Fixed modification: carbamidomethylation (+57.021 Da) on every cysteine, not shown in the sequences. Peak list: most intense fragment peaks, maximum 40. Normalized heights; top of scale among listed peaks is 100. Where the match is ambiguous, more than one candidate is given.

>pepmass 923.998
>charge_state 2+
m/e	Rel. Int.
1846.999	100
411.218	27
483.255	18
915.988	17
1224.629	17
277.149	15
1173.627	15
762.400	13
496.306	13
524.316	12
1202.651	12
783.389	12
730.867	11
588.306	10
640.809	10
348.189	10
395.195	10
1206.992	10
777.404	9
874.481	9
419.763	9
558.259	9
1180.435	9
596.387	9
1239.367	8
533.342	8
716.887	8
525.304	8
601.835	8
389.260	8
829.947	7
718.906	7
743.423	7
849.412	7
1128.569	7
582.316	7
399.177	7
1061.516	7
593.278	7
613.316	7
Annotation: none
Plausible peptides: no confident match
Precursor neutral mass: 1845.981 Da

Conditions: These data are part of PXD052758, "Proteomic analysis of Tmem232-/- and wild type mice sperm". Species sampled: Mus musculus. The study asks how loss of the transmembrane protein TMEM232 causes immotile, malformed sperm and male infertility in mice. Sperm from caudal epididymides of three Tmem232 knockout and three wild-type adult mice were compared by TMT-labelled quantitative proteomics. Sample conditions: material: sperm from caudal epididymis; time: 8 weeks old; multiplexed genotypes: Tmem232 knockout and wild type. Protease: trypsin. Which instrument? timsTOF Pro. The software merged each recognised isotope cluster into one peak at charge 1.